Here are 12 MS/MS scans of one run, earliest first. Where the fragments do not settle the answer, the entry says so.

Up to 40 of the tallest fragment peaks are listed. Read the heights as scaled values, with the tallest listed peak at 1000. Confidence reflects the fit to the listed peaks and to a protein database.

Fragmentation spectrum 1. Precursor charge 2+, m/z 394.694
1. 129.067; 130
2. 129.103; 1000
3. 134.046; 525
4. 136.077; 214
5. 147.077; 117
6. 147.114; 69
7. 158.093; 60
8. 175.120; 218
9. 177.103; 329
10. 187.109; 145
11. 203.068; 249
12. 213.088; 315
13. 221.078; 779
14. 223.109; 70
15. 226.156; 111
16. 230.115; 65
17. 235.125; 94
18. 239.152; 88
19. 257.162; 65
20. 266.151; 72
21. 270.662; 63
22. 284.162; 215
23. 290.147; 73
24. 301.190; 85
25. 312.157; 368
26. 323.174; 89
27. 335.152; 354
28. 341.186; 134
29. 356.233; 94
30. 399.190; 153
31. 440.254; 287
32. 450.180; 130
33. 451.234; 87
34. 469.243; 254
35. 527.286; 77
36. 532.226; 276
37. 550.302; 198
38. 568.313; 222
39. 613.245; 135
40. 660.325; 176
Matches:
1. AGPLDC[+57.0215]R - 0.30
2. KGGDLPSD - 0.15
The evidence is split between these peptides.
Measured neutral mass: 787.373 Da
Interpreted peaks, assuming the first:
1. 129.067; 130 (b2+)
2. 129.103; 1000 (unassigned)
3. 134.046; 525 (unassigned)
4. 136.077; 214 (unassigned)
5. 147.077; 117 (unassigned)
6. 147.114; 69 (unassigned)
7. 158.093; 60 (y1-NH3+)
8. 175.120; 218 (y1+)
9. 177.103; 329 (unassigned)
10. 187.109; 145 (unassigned)
11. 203.068; 249 (unassigned)
12. 213.088; 315 (unassigned)
13. 221.078; 779 (unassigned)
14. 223.109; 70 (unassigned)
15. 226.156; 111 (unassigned)
16. 230.115; 65 (unassigned)
17. 235.125; 94 (unassigned)
18. 239.152; 88 (unassigned)
19. 257.162; 65 (unassigned)
20. 266.151; 72 (unassigned)
21. 270.662; 63 (unassigned)
22. 284.162; 215 (unassigned)
23. 290.147; 73 (unassigned)
24. 301.190; 85 (unassigned)
25. 312.157; 368 (unassigned)
26. 323.174; 89 (unassigned)
27. 335.152; 354 (y2+)
28. 341.186; 134 (unassigned)
29. 356.233; 94 (unassigned)
30. 399.190; 153 (unassigned)
31. 440.254; 287 (unassigned)
32. 450.180; 130 (y3+)
33. 451.234; 87 (unassigned)
34. 469.243; 254 (unassigned)
35. 527.286; 77 (unassigned)
36. 532.226; 276 (unassigned)
37. 550.302; 198 (unassigned)
38. 568.313; 222 (unassigned)
39. 613.245; 135 (unassigned)
40. 660.325; 176 (y5+)

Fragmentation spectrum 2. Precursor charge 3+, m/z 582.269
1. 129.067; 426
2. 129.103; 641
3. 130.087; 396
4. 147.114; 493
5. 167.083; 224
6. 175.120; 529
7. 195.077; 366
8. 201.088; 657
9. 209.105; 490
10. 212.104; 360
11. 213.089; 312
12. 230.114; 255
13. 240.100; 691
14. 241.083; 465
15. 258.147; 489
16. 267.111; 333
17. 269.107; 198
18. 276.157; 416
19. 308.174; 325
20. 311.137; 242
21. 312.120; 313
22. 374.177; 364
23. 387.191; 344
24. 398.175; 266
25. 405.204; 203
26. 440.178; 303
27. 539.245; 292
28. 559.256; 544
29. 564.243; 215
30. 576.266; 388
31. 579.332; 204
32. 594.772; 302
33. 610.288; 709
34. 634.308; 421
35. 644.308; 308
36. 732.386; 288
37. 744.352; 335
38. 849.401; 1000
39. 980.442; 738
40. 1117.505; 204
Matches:
1. QQ[+0.9840]AEVAHMSQTQEEK - 0.85
2. Q[+0.9840]QAEVAHMSQTQEEK - 0.15
The fragments leave the site open.
Intensity explained: 78%
Bond coverage: 10 of 14
Protein: Phakinin (BFSP2, Q13515)
Organism: Homo sapiens
Measured neutral mass: 1743.785 Da
Order taken from the database: Q1-Q2, A3-E4, S9-Q10, T11-Q12
Interpreted peaks, assuming the first:
1. 129.067; 426 (unassigned)
2. 129.103; 641 (y1-H2O+)
3. 130.087; 396 (y1-NH3+)
4. 147.114; 493 (y1+)
5. 167.083; 224 (unassigned)
6. 175.120; 529 (unassigned)
7. 195.077; 366 (unassigned)
8. 201.088; 657 (int(Q[+0.9840]A))
9. 209.105; 490 (int(AH))
10. 212.104; 360 (unassigned)
11. 213.089; 312 (unassigned)
12. 230.114; 255 (a2+)
13. 240.100; 691 (b2-H2O+)
14. 241.083; 465 (b2-NH3+)
15. 258.147; 489 (y2-H2O+)
16. 267.111; 333 (unassigned)
17. 269.107; 198 (int(HM))
18. 276.157; 416 (y2+)
19. 308.174; 325 (int(VAH))
20. 311.137; 242 (b3-H2O+)
21. 312.120; 313 (b3-NH3+)
22. 374.177; 364 (b7-H2O++)
23. 387.191; 344 (y3-H2O+)
24. 398.175; 266 (unassigned)
25. 405.204; 203 (y3+)
26. 440.178; 303 (b4-H2O+)
27. 539.245; 292 (b5-H2O+)
28. 559.256; 544 (y9++)
29. 564.243; 215 (unassigned)
30. 576.266; 388 (parent-H2O+++)
31. 579.332; 204 (unassigned)
32. 594.772; 302 (y10++)
33. 610.288; 709 (b6-H2O+)
34. 634.308; 421 (y5+)
35. 644.308; 308 (y11++)
36. 732.386; 288 (unassigned)
37. 744.352; 335 (y13++)
38. 849.401; 1000 (y7+)
39. 980.442; 738 (y8+)
40. 1117.505; 204 (y9+)

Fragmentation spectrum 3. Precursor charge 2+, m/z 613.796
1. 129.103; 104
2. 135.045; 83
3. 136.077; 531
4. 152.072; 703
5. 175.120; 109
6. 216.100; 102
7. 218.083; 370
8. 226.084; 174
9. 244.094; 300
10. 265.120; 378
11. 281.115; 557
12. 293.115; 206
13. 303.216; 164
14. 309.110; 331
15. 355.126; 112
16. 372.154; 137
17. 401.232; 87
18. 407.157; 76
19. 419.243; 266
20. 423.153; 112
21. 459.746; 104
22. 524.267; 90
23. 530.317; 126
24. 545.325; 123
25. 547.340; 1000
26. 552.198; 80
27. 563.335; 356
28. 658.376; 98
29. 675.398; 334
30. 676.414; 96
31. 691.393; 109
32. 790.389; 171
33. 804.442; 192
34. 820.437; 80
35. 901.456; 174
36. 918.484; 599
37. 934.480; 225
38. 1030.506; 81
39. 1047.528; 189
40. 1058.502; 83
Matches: unknown
Measured neutral mass: 1225.577 Da

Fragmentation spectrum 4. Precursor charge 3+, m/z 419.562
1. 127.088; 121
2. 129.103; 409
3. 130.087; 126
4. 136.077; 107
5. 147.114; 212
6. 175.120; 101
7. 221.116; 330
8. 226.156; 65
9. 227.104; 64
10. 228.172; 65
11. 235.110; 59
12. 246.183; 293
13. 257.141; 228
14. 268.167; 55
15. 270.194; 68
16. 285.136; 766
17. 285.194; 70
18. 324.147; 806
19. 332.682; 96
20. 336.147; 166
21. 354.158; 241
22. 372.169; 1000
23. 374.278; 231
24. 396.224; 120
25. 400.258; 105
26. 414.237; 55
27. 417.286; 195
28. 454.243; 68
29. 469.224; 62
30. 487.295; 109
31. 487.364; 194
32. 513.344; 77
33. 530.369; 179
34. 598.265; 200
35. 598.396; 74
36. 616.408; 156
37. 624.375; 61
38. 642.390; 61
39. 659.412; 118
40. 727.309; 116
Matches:
1. HFSPEELK[+43.0058]VK - 0.90
Intensity explained: 63%
Bond coverage: 8 of 9
Protein: Alpha-crystallin B chain (CRYAB, P02511)
Organism: Homo sapiens
Measured neutral mass: 1255.664 Da
Order taken from the database: H1-F2
Interpreted peaks:
1. 127.088; 121 (unassigned)
2. 129.103; 409 (y1-H2O+)
3. 130.087; 126 (y1-NH3+)
4. 136.077; 107 (unassigned)
5. 147.114; 212 (y1+)
6. 175.120; 101 (unassigned)
7. 221.116; 330 (unassigned)
8. 226.156; 65 (unassigned)
9. 227.104; 64 (int(PE))
10. 228.172; 65 (y2-H2O+)
11. 235.110; 59 (int(FS))
12. 246.183; 293 (y2+)
13. 257.141; 228 (a2+)
14. 268.167; 55 (unassigned)
15. 270.194; 68 (unassigned)
16. 285.136; 766 (b2+)
17. 285.194; 70 (int(LK[+43.0058]))
18. 324.147; 806 (unassigned)
19. 332.682; 96 (unassigned)
20. 336.147; 166 (unassigned)
21. 354.158; 241 (b3-H2O+)
22. 372.169; 1000 (b3+)
23. 374.278; 231 (unassigned)
24. 396.224; 120 (int(ELK[+43.0058]-H2O))
25. 400.258; 105 (y3-NH3+)
26. 414.237; 55 (int(ELK[+43.0058]))
27. 417.286; 195 (y3+)
28. 454.243; 68 (unassigned)
29. 469.224; 62 (b4+)
30. 487.295; 109 (unassigned)
31. 487.364; 194 (unassigned)
32. 513.344; 77 (y4-NH3+)
33. 530.369; 179 (y4+)
34. 598.265; 200 (b5+)
35. 598.396; 74 (unassigned)
36. 616.408; 156 (unassigned)
37. 624.375; 61 (unassigned)
38. 642.390; 61 (y5-NH3+)
39. 659.412; 118 (y5+)
40. 727.309; 116 (b6+)

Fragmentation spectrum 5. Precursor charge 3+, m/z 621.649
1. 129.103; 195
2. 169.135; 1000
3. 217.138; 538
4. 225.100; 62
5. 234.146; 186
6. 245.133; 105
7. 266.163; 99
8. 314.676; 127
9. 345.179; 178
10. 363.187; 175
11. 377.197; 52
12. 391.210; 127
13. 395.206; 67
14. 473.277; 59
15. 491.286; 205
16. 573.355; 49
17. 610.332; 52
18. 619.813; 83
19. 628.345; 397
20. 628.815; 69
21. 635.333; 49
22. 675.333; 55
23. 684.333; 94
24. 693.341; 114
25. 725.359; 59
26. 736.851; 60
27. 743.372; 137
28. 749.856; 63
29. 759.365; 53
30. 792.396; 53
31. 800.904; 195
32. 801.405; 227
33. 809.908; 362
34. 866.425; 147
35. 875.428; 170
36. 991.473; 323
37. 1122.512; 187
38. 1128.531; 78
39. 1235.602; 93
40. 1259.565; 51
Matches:
1. LMSFRP[+15.9949]IKM[+15.9949]DAQEHK - 0.35
Measured neutral mass: 1861.925 Da
Interpreted peaks:
1. 129.103; 195 (y1-H2O+)
2. 169.135; 1000 (unassigned)
3. 217.138; 538 (a2+)
4. 225.100; 62 (unassigned)
5. 234.146; 186 (unassigned)
6. 245.133; 105 (b2+)
7. 266.163; 99 (y2-H2O+)
8. 314.676; 127 (unassigned)
9. 345.179; 178 (unassigned)
10. 363.187; 175 (unassigned)
11. 377.197; 52 (unassigned)
12. 391.210; 127 (int(SFR))
13. 395.206; 67 (y3-H2O+)
14. 473.277; 59 (unassigned)
15. 491.286; 205 (unassigned)
16. 573.355; 49 (unassigned)
17. 610.332; 52 (unassigned)
18. 619.813; 83 (unassigned)
19. 628.345; 397 (unassigned)
20. 628.815; 69 (unassigned)
21. 635.333; 49 (b5+)
22. 675.333; 55 (unassigned)
23. 684.333; 94 (y11-NH3++)
24. 693.341; 114 (unassigned)
25. 725.359; 59 (unassigned)
26. 736.851; 60 (unassigned)
27. 743.372; 137 (unassigned)
28. 749.856; 63 (unassigned)
29. 759.365; 53 (unassigned)
30. 792.396; 53 (unassigned)
31. 800.904; 195 (y13-H2O++)
32. 801.405; 227 (y13-NH3++)
33. 809.908; 362 (y13++)
34. 866.425; 147 (y14-H2O++)
35. 875.428; 170 (y14++)
36. 991.473; 323 (unassigned)
37. 1122.512; 187 (unassigned)
38. 1128.531; 78 (unassigned)
39. 1235.602; 93 (unassigned)
40. 1259.565; 51 (unassigned)

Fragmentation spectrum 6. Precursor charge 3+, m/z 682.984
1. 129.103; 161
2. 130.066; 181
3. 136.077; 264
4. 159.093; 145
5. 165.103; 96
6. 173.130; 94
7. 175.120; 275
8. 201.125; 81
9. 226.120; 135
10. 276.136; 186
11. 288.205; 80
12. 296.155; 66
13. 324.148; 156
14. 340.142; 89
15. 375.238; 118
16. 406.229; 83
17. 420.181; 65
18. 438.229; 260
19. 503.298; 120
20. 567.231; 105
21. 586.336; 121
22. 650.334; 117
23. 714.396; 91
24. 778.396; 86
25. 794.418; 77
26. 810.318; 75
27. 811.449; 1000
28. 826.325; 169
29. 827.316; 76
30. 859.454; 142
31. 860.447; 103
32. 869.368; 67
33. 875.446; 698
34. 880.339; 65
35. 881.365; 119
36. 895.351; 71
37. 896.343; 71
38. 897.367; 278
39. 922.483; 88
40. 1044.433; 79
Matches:
1. HWNEW[+15.9949]GAFQPQM[+15.9949]QSLR - 0.70
Measured neutral mass: 2045.930 Da
Interpreted peaks:
1. 129.103; 161 (unassigned)
2. 130.066; 181 (unassigned)
3. 136.077; 264 (unassigned)
4. 159.093; 145 (imm W)
5. 165.103; 96 (unassigned)
6. 173.130; 94 (int(SL-CO))
7. 175.120; 275 (y1+)
8. 201.125; 81 (int(SL))
9. 226.120; 135 (int(QP))
10. 276.136; 186 (int(FQ))
11. 288.205; 80 (y2+)
12. 296.155; 66 (a2+)
13. 324.148; 156 (b2+)
14. 340.142; 89 (unassigned)
15. 375.238; 118 (y3+)
16. 406.229; 83 (y7-CH4SO++)
17. 420.181; 65 (b3-H2O+)
18. 438.229; 260 (y7++)
19. 503.298; 120 (y4+)
20. 567.231; 105 (b4+)
21. 586.336; 121 (y5-CH4SO+)
22. 650.334; 117 (y5+)
23. 714.396; 91 (y6-CH4SO+)
24. 778.396; 86 (y6+)
25. 794.418; 77 (unassigned)
26. 810.318; 75 (unassigned)
27. 811.449; 1000 (y7-CH4SO+)
28. 826.325; 169 (b6+)
29. 827.316; 76 (unassigned)
30. 859.454; 142 (unassigned)
31. 860.447; 103 (unassigned)
32. 869.368; 67 (unassigned)
33. 875.446; 698 (y7+)
34. 880.339; 65 (b7-NH3+)
35. 881.365; 119 (unassigned)
36. 895.351; 71 (unassigned)
37. 896.343; 71 (unassigned)
38. 897.367; 278 (b7+)
39. 922.483; 88 (unassigned)
40. 1044.433; 79 (b8+)

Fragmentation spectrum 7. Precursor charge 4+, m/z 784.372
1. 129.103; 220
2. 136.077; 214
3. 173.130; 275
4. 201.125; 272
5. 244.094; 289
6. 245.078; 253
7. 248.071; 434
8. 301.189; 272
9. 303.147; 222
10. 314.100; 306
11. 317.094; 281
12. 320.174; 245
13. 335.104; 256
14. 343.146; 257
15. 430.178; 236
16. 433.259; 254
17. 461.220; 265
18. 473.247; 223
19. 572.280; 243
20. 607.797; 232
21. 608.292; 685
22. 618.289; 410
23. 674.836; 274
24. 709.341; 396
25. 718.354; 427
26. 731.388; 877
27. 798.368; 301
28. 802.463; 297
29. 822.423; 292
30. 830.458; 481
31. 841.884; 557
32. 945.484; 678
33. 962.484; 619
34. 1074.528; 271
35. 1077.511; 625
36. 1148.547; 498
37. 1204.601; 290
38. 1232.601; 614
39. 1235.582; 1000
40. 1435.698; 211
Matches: unknown
Measured neutral mass: 3133.459 Da

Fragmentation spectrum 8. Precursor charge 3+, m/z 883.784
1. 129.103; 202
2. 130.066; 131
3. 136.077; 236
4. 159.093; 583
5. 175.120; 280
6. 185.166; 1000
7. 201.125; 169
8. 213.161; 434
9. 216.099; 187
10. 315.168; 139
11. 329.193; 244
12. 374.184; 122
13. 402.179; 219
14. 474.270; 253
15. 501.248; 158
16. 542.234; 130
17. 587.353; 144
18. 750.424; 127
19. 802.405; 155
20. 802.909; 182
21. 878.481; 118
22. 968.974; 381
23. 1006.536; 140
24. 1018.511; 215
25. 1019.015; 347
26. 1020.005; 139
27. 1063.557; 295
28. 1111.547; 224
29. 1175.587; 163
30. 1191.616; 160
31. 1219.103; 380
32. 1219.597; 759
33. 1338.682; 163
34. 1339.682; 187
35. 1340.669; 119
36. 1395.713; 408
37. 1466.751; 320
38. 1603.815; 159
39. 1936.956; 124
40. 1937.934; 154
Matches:
1. VLSGAWVGFEHAGFQGQQYILE[+57.0215]R - 0.75
Measured neutral mass: 2648.330 Da
Interpreted peaks:
1. 129.103; 202 (unassigned)
2. 130.066; 131 (unassigned)
3. 136.077; 236 (imm Y)
4. 159.093; 583 (imm W)
5. 175.120; 280 (y1+)
6. 185.166; 1000 (a2+)
7. 201.125; 169 (int(LS))
8. 213.161; 434 (b2+)
9. 216.099; 187 (int(SGA))
10. 315.168; 139 (unassigned)
11. 329.193; 244 (unassigned)
12. 374.184; 122 (unassigned)
13. 402.179; 219 (int(SGAW))
14. 474.270; 253 (y3+)
15. 501.248; 158 (unassigned)
16. 542.234; 130 (unassigned)
17. 587.353; 144 (y4+)
18. 750.424; 127 (y5+)
19. 802.405; 155 (y13++)
20. 802.909; 182 (y13++ 13C)
21. 878.481; 118 (y6+)
22. 968.974; 381 (y16++)
23. 1006.536; 140 (y7+)
24. 1018.511; 215 (y17++)
25. 1019.015; 347 (y17++ 13C)
26. 1020.005; 139 (unassigned)
27. 1063.557; 295 (y8+)
28. 1111.547; 224 (y18++)
29. 1175.587; 163 (y20++)
30. 1191.616; 160 (y9+)
31. 1219.103; 380 (y21++)
32. 1219.597; 759 (y21++ 13C)
33. 1338.682; 163 (y10+)
34. 1339.682; 187 (y10+ 13C)
35. 1340.669; 119 (unassigned)
36. 1395.713; 408 (y11+)
37. 1466.751; 320 (y12+)
38. 1603.815; 159 (y13+)
39. 1936.956; 124 (y16+)
40. 1937.934; 154 (unassigned)

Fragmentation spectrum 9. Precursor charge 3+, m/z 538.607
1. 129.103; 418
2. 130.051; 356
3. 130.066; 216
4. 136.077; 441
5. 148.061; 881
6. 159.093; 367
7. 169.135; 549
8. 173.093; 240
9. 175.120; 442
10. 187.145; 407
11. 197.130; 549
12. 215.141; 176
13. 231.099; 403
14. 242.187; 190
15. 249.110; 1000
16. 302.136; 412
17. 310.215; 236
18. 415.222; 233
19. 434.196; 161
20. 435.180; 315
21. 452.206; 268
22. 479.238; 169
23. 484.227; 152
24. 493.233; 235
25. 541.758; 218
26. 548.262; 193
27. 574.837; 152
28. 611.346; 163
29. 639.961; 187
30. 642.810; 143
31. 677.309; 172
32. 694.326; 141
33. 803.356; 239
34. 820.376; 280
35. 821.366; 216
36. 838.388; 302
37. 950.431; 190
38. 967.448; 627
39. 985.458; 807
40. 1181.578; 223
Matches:
1. QWHLEGSFPVLATE - 0.99
Intensity explained: 74%
Bond coverage: 8 of 13
Protein: Beta-crystallin B1 (CRYBB1, P53674)
Organism: Homo sapiens
Measured neutral mass: 1612.799 Da
Specificity: one end was not made by the enzyme
Order taken from the database: Q1-H3, L4-E5, G6-S7, L11-A12
Interpreted peaks:
1. 129.103; 418 (unassigned)
2. 130.051; 356 (y1-H2O+)
3. 130.066; 216 (unassigned)
4. 136.077; 441 (unassigned)
5. 148.061; 881 (y1+)
6. 159.093; 367 (imm W)
7. 169.135; 549 (int(PV-CO))
8. 173.093; 240 (int(AT))
9. 175.120; 442 (unassigned)
10. 187.145; 407 (unassigned)
11. 197.130; 549 (int(PV))
12. 215.141; 176 (unassigned)
13. 231.099; 403 (y2-H2O+)
14. 242.187; 190 (unassigned)
15. 249.110; 1000 (y2+)
16. 302.136; 412 (y3-H2O+)
17. 310.215; 236 (int(PVL))
18. 415.222; 233 (y4-H2O+)
19. 434.196; 161 (b3-H2O+)
20. 435.180; 315 (b3-NH3+)
21. 452.206; 268 (b3+)
22. 479.238; 169 (unassigned)
23. 484.227; 152 (b8-H2O++)
24. 493.233; 235 (b8++)
25. 541.758; 218 (b9++)
26. 548.262; 193 (b4-NH3+)
27. 574.837; 152 (unassigned)
28. 611.346; 163 (y6-H2O+)
29. 639.961; 187 (unassigned)
30. 642.810; 143 (unassigned)
31. 677.309; 172 (b5-NH3+)
32. 694.326; 141 (b5+)
33. 803.356; 239 (unassigned)
34. 820.376; 280 (b7-H2O+)
35. 821.366; 216 (b7-NH3+)
36. 838.388; 302 (b7+)
37. 950.431; 190 (unassigned)
38. 967.448; 627 (b8-H2O+)
39. 985.458; 807 (b8+)
40. 1181.578; 223 (b10+)

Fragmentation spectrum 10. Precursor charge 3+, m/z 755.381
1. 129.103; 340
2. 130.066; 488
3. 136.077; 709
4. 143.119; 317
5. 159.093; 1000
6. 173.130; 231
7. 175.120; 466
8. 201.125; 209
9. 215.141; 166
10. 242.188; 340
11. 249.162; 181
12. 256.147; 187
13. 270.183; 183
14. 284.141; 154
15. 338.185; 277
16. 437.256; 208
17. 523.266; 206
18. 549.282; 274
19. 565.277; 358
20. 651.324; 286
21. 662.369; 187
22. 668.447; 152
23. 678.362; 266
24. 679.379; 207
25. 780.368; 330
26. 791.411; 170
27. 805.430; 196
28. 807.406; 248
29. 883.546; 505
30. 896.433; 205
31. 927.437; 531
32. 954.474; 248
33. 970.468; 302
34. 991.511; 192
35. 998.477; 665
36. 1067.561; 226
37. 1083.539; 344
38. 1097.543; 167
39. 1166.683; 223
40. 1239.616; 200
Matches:
1. SLHVLEGC[+57.0215]WVLYELP[+15.9949]NYR - 0.50
2. SLHVLEGC[+57.0215]W[+15.9949]VLYELPNYR - 0.20
The fragments leave the site open.
Measured neutral mass: 2263.121 Da
Interpreted peaks, assuming the first:
1. 129.103; 340 (unassigned)
2. 130.066; 488 (unassigned)
3. 136.077; 709 (imm Y)
4. 143.119; 317 (unassigned)
5. 159.093; 1000 (imm W)
6. 173.130; 231 (a2+)
7. 175.120; 466 (y1+)
8. 201.125; 209 (b2+)
9. 215.141; 166 (unassigned)
10. 242.188; 340 (unassigned)
11. 249.162; 181 (unassigned)
12. 256.147; 187 (unassigned)
13. 270.183; 183 (unassigned)
14. 284.141; 154 (unassigned)
15. 338.185; 277 (b3+)
16. 437.256; 208 (b4+)
17. 523.266; 206 (unassigned)
18. 549.282; 274 (unassigned)
19. 565.277; 358 (y4+)
20. 651.324; 286 (unassigned)
21. 662.369; 187 (unassigned)
22. 668.447; 152 (unassigned)
23. 678.362; 266 (y5+)
24. 679.379; 207 (b6+)
25. 780.368; 330 (unassigned)
26. 791.411; 170 (unassigned)
27. 805.430; 196 (unassigned)
28. 807.406; 248 (y6+)
29. 883.546; 505 (unassigned)
30. 896.433; 205 (b8+)
31. 927.437; 531 (unassigned)
32. 954.474; 248 (unassigned)
33. 970.468; 302 (y7+)
34. 991.511; 192 (unassigned)
35. 998.477; 665 (unassigned)
36. 1067.561; 226 (unassigned)
37. 1083.539; 344 (unassigned)
38. 1097.543; 167 (unassigned)
39. 1166.683; 223 (unassigned)
40. 1239.616; 200 (unassigned)

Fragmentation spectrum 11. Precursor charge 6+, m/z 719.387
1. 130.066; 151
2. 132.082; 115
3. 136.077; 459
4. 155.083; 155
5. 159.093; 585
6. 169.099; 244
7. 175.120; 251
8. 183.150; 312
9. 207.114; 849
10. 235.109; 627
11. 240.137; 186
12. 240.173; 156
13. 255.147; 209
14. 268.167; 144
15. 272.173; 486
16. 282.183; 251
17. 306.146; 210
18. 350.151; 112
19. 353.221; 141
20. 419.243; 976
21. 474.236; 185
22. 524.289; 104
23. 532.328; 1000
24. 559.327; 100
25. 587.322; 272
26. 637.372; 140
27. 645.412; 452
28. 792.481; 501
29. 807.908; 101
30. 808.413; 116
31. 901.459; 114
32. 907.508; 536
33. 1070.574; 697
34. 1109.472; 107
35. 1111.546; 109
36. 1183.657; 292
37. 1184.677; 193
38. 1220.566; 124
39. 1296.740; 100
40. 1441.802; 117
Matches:
1. SFAPAILTGNFTNHWVYWVGPIIGGGLGSLLYDFLLFPR as its M+2 isotope - 0.55
2. SFAPAILTGNFTN[+0.9840]HWVYWVGPIIGGGLGSLLYDFLLFPR as its M+1 isotope - 0.15
3. SFAPAILTGN[+0.9840]FTNHWVYWVGPIIGGGLGSLLYDFLLFPR as its M+1 isotope - 0.15
Deamidation and a 13C precursor both add about 1 Da.
Protein: Lens fiber major intrinsic protein (MIP, P30301)
Organism: Homo sapiens
Measured neutral mass: 4310.278 Da (M+2 peak)
Interpreted peaks, assuming the first:
1. 130.066; 151 (unassigned)
2. 132.082; 115 (unassigned)
3. 136.077; 459 (imm Y)
4. 155.083; 155 (int(GP))
5. 159.093; 585 (imm W)
6. 169.099; 244 (int(AP))
7. 175.120; 251 (y1+)
8. 183.150; 312 (unassigned)
9. 207.114; 849 (a2+)
10. 235.109; 627 (b2+)
11. 240.137; 186 (int(APA))
12. 240.173; 156 (unassigned)
13. 255.147; 209 (y2-NH3+)
14. 268.167; 144 (int(GPI))
15. 272.173; 486 (y2+)
16. 282.183; 251 (int(PAI))
17. 306.146; 210 (b3+)
18. 350.151; 112 (int(YW))
19. 353.221; 141 (int(APAI))
20. 419.243; 976 (y3+)
21. 474.236; 185 (b5+)
22. 524.289; 104 (unassigned)
23. 532.328; 1000 (y4+)
24. 559.327; 100 (a6+)
25. 587.322; 272 (b6+)
26. 637.372; 140 (unassigned)
27. 645.412; 452 (y5+)
28. 792.481; 501 (y6+)
29. 807.908; 101 (unassigned)
30. 808.413; 116 (unassigned)
31. 901.459; 114 (unassigned)
32. 907.508; 536 (y7+)
33. 1070.574; 697 (y8+)
34. 1109.472; 107 (unassigned)
35. 1111.546; 109 (unassigned)
36. 1183.657; 292 (y9+)
37. 1184.677; 193 (unassigned)
38. 1220.566; 124 (unassigned)
39. 1296.740; 100 (y10+)
40. 1441.802; 117 (unassigned)

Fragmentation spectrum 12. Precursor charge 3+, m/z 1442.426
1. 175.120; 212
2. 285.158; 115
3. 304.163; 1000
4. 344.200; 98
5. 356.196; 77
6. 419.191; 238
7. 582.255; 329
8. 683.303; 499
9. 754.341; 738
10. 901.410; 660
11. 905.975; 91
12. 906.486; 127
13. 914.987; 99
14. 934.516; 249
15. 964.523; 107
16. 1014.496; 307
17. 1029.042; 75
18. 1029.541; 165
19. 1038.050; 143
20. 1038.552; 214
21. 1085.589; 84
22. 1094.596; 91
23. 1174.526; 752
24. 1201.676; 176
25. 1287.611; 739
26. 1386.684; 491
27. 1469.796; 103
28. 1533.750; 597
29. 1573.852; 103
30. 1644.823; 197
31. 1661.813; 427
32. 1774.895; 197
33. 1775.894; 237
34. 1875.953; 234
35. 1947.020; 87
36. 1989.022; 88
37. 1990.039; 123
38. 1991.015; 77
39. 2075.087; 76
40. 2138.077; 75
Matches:
1. GNLALNTLHPAVSVGQ[+0.9840]ATTVEIFLTLQFVLC[+57.0215]IFATYDER as its M+2 isotope - 0.90
Intensity explained: 92%
Bond coverage: 23 of 38
Protein: Lens fiber major intrinsic protein (MIP, P30301)
Organism: Homo sapiens
Measured neutral mass: 4324.256 Da (M+2 peak)
Order taken from the database: G1-L3, L5-H9, P10-V12, S13-Q16, A17-E21
Interpreted peaks:
1. 175.120; 212 (y1+)
2. 285.158; 115 (b3+)
3. 304.163; 1000 (y2+)
4. 344.200; 98 (unassigned)
5. 356.196; 77 (b4+)
6. 419.191; 238 (y3+)
7. 582.255; 329 (y4+)
8. 683.303; 499 (y5+)
9. 754.341; 738 (y6+)
10. 901.410; 660 (y7+)
11. 905.975; 91 (unassigned)
12. 906.486; 127 (unassigned)
13. 914.987; 99 (b19-H2O++)
14. 934.516; 249 (b9+)
15. 964.523; 107 (b20-H2O++)
16. 1014.496; 307 (y8+)
17. 1029.042; 75 (b21-H2O++)
18. 1029.541; 165 (b21-NH3++)
19. 1038.050; 143 (b21++)
20. 1038.552; 214 (b21++ 13C)
21. 1085.589; 84 (b11-NH3+)
22. 1094.596; 91 (b22++)
23. 1174.526; 752 (y9+)
24. 1201.676; 176 (b12+)
25. 1287.611; 739 (y10+)
26. 1386.684; 491 (y11+)
27. 1469.796; 103 (unassigned)
28. 1533.750; 597 (y12+)
29. 1573.852; 103 (b16+)
30. 1644.823; 197 (unassigned)
31. 1661.813; 427 (y13+)
32. 1774.895; 197 (y14+)
33. 1775.894; 237 (y14+ 13C)
34. 1875.953; 234 (y15+)
35. 1947.020; 87 (unassigned)
36. 1989.022; 88 (y16+)
37. 1990.039; 123 (y16+ 13C)
38. 1991.015; 77 (unassigned)
39. 2075.087; 76 (b21+)
40. 2138.077; 75 (unassigned)

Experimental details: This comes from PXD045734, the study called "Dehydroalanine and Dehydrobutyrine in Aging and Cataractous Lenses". Origin (species): Homo sapiens. Experimental condition: material: lens fiber cells; extract: urea-insoluble fraction. Enzyme: trypsin. Peptides were fragmented with HCD and the spectra were recorded on Q Exactive.